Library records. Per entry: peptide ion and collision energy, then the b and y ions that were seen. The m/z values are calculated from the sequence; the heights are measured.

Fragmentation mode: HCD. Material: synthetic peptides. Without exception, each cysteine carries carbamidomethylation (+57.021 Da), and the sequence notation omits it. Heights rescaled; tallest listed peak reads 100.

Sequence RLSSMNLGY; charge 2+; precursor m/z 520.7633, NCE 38
182.081   59 = y1; 239.103   31 = y2; 270.192   2 = b2; 357.224   2 = b3; 401.716   2 = b7++; 444.257   20 = b4;
575.297   27 = b5; 689.340   100 = b6; 802.424   11 = b7; 859.445   24 = b8

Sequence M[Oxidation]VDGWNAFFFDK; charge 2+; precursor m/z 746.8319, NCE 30
147.113   23 = y1; 247.111   47 = b2; 262.140   47 = y2; 362.138   35 = b3; 409.208   59 = y3; 419.159   10 = b4;
556.277   69 = y4; 605.239   6 = b5; 703.345   41 = y5; 774.382   33 = y6; 790.319   8 = b7; 888.425   51 = y7;
937.387   2 = b8; 1074.504   18 = y8; 1131.526   52 = y9; 1246.553   100 = y10; 1345.621   9 = y11

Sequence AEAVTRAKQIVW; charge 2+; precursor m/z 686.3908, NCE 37
201.087   100 = b2; 205.097   58 = y1; 272.124   49 = b3; 304.166   24 = y2; 371.193   7 = b4; 478.270   56 = b9++;
534.812   22 = b10++; 586.351   4 = y10++; 628.341   11 = b6; 699.378   10 = b7; 827.473   62 = b8; 900.541   4 = y7;
955.532   51 = b9; 1001.589   11 = y8; 1068.616   21 = b10; 1100.657   9 = y9; 1167.684   9 = b11; 1171.695   22 = y10

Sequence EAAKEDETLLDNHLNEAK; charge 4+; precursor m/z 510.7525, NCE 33
147.113   34 = y1; 201.087   3 = b2; 218.150   23 = y2; 347.193   4 = y3; 351.849   2 = y9+++; 356.193   7 = y6++;
389.544   3 = y10+++; 400.219   2 = b4; 413.214   25 = y7++; 461.235   20 = y4; 470.728   45 = y8++; 494.235   3 = b9++;
527.270   100 = y9++; 574.320   19 = y5; 583.812   39 = y10++; 590.295   7 = y15+++; 608.291   7 = b11++; 613.974   4 = y16+++;
634.336   17 = y11++; 637.653   3 = y17+++; 698.857   4 = y12++; 711.378   11 = y6; 773.331   3 = b7; 820.892   2 = y14++;
825.421   10 = y7; 940.448   14 = y8; 1053.532   7 = y9